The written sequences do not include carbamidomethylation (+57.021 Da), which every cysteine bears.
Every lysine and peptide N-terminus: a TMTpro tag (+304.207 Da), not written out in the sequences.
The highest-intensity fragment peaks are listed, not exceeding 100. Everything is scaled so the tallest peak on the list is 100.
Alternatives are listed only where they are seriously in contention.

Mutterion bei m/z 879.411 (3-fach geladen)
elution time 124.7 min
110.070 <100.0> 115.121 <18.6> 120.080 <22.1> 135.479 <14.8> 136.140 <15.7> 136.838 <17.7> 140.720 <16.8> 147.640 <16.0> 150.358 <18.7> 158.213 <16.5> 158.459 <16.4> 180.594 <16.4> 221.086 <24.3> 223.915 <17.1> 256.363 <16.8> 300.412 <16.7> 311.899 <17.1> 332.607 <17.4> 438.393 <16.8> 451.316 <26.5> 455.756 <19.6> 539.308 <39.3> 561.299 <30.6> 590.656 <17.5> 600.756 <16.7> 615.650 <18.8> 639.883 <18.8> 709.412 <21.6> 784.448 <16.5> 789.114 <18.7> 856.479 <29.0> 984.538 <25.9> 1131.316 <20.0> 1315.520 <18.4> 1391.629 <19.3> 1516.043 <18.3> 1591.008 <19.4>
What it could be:
- YALGFQHALS(ph)PSTS(ph)TCK	0.25
- YALGFQHALS(ph)PS(ph)TSTCK	0.15
- YALGFQHALS(ph)PST(ph)STCK	0.15
- YALGFQHALS(ph)PSTST(ph)CK	0.10
- something unlisted	0.35
Localization is not certain.
Peak annotations (first sequence): 110.070: imm. H | 120.080: imm. F | 451.316: y1 | 539.308: b2 | 561.299: b7^2+ | 709.412: b4 | 856.479: b5 | 984.538: b6

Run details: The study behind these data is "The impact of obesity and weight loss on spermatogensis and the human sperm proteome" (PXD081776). Taxon: Homo sapiens. The sample was digested using trypsin. The fragmentation method was HCD, and the measurements were made on Q Exactive.